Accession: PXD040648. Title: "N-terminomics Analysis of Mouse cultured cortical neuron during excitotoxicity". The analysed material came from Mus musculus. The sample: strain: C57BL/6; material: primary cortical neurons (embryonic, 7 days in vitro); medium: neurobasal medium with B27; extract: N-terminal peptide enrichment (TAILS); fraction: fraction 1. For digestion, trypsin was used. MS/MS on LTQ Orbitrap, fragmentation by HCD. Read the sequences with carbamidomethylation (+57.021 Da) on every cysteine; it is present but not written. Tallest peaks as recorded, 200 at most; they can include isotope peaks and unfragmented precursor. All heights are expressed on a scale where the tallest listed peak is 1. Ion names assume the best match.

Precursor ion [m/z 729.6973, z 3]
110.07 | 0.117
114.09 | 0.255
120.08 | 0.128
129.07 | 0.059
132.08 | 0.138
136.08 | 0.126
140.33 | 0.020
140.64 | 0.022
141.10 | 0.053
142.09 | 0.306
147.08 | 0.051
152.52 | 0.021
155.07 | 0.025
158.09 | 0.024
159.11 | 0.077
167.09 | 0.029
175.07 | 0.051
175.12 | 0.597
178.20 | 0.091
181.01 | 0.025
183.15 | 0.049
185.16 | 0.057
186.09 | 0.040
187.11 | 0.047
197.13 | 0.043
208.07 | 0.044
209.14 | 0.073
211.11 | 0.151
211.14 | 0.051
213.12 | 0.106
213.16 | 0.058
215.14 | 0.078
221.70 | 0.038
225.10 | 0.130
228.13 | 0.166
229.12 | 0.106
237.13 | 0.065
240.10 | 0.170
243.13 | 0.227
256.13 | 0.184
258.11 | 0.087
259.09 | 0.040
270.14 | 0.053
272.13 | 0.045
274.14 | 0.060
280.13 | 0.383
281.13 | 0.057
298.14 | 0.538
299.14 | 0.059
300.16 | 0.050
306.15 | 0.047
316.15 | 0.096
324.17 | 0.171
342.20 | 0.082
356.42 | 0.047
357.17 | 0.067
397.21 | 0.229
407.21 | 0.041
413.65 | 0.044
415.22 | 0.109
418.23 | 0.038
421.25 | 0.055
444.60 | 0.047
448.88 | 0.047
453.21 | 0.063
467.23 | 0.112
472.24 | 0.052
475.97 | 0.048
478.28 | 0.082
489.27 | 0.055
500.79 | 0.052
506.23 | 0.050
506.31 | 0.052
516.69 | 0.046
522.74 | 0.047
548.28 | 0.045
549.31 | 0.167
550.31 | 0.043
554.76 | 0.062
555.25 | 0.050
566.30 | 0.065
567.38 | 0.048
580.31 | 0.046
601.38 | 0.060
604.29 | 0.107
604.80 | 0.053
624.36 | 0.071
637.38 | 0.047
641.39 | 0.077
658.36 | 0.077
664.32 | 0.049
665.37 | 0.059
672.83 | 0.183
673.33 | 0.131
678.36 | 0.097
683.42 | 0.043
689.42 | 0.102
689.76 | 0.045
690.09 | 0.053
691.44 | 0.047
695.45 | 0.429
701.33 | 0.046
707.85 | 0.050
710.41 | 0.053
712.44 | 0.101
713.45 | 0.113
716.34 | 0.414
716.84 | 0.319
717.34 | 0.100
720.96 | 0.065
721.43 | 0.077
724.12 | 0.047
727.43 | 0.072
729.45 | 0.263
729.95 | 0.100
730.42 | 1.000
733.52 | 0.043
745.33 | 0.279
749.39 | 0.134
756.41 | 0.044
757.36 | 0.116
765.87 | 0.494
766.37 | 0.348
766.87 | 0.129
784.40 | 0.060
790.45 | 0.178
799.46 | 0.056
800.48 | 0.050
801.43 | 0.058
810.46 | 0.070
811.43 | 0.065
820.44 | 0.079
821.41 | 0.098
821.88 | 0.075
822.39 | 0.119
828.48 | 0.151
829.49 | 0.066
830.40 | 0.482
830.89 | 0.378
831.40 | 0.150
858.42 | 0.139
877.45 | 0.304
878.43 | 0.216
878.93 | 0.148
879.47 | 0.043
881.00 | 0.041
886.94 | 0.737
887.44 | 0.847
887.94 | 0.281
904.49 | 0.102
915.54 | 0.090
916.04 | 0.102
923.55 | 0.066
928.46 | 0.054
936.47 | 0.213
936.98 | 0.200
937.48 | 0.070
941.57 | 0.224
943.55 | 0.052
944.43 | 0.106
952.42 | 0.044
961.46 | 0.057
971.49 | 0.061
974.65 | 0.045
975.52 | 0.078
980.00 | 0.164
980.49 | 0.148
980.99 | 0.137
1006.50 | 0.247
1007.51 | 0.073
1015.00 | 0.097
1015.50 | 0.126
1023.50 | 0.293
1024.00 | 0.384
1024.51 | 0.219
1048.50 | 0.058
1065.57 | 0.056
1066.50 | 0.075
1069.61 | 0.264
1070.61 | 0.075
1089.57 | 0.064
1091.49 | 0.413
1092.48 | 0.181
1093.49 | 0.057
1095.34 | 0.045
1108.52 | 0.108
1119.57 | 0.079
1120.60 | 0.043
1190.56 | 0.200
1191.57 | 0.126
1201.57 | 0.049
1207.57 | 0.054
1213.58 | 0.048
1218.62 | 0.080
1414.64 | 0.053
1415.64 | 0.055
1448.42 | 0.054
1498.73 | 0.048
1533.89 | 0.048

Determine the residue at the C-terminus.
Arginine, i.e. R.

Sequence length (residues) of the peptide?
A total of 18 residues.

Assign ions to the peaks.
y1 at 175.12; y5 at 641.39; y6 at 801.43; y7 at 961.46; y8 at 1108.52; y8(2+) at 554.76; y9 at 1207.57; y9(2+) at 604.29; y10(2+) at 672.83; y11(2+) at 716.34; y12(2+) at 765.87; y13(2+) at 830.40; y14(2+) at 886.94; y15(2+) at 936.47; y16(2+) at 980.00; y17(2+) at 1023.50; b1 at 142.09; b2 at 229.12; b3 at 316.15; b4 at 415.22; b7 at 756.41; b14(2+) at 822.39; y1-NH3 at 158.09; y5-NH3 at 624.36; y6-NH3 at 784.40; y7-NH3 at 944.43; y8-NH3 at 1091.49; y9-NH3 at 1190.56; y10-NH3(2+) at 664.32; y11-NH3 at 1414.64; y12-NH3(2+) at 757.36; y13-NH3(2+) at 821.88; y14-NH3(2+) at 878.43; y17-NH3(2+) at 1015.00; b2-H2O at 211.11; b3-H2O at 298.14; b4-H2O at 397.21; a1 at 114.09; SS-CO internal at 147.08; SV-CO internal at 159.11; SS internal at 175.07; VL-CO internal at 185.16; SV internal at 187.11; HV-CO internal at 209.14; VL internal at 213.16; LE-CO internal at 215.14; SH internal at 225.10; HV internal at 237.13; LE internal at 243.13; SSV-H2O internal at 256.13; SSV internal at 274.14; VSH-H2O internal at 306.15; VSH internal at 324.17; VLE internal at 342.20; immonium H at 110.07; immonium F at 120.08; b3-H2O isotope at 299.14; y9(2+) isotope at 604.80; y10(2+) isotope at 673.33; y11(2+) isotope at 716.84; y11(2+) 2nd isotope at 717.34; y12(2+) isotope at 766.37; y12(2+) 2nd isotope at 766.87; y14-NH3(2+) isotope at 878.93; y14(2+) isotope at 887.44; y14(2+) 2nd isotope at 887.94; y15(2+) isotope at 936.98; y15(2+) 2nd isotope at 937.48; y17-NH3(2+) isotope at 1015.50; y17(2+) isotope at 1024.00; y17(2+) 2nd isotope at 1024.51; y8-NH3 isotope at 1092.48; y8-NH3 2nd isotope at 1093.49; y9-NH3 isotope at 1191.57; y11-NH3 isotope at 1415.64

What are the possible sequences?
(ac)-VSSVLEVSHVFCCPNRVR (99%)

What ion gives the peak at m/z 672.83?
mz=672.83; ion=y10(2+); description=the last 10 residues (HVFCCPNRVR), charge 2+